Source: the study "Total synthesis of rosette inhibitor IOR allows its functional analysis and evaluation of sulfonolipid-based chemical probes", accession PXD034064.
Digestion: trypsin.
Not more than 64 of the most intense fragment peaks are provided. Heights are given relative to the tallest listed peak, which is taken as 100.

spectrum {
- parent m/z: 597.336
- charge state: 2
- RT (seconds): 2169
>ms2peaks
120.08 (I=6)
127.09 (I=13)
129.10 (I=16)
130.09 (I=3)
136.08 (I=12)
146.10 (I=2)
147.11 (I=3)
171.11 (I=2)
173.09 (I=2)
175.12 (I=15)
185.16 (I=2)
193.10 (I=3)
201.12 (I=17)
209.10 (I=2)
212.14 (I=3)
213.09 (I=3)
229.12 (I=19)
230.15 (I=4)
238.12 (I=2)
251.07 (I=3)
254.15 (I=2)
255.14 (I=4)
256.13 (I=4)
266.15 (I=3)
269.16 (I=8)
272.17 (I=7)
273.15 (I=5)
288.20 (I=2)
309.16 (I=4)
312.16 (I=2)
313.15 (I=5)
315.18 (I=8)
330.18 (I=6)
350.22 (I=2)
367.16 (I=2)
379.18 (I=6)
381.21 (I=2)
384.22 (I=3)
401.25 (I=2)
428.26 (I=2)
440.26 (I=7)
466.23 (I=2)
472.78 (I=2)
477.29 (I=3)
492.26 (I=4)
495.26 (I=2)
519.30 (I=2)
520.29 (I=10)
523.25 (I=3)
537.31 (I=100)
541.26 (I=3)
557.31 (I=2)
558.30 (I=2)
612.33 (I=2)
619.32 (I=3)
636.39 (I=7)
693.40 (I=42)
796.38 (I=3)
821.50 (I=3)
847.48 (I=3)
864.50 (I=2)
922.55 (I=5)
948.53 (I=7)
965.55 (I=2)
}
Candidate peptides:
1. VETK[Carbamyl]GVPPAPR [90%]
Chemical formula: C52H88N16O16; Monoisotopic mass: 1192.6564 Da; Cleavages seen: 8 of 10; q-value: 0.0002; Source protein: Galactose oxidase (PTSG_05386, F2UA98); Position in protein: 120-130; Organism: Salpingoeca rosetta; Neutral mass: 1192.657 Da
Ion assignments: y1 (175.12), y2 (272.17), y4 (440.26), y5 (537.31), y5++ (269.16), y6 (636.39), y7 (693.40), y8 (864.50), y9 (965.55), b2 (229.12), y2-NH3 (255.14), y5-NH3 (520.29), y8-NH3 (847.48), y9-NH3 (948.53), b3-H2O (312.16), b5-NH3 (541.26), a2 (201.12), internal GVP (254.15), internal PPA (266.15), internal TK[Carbamyl] (273.15), internal TK[Carbamyl]G (330.18)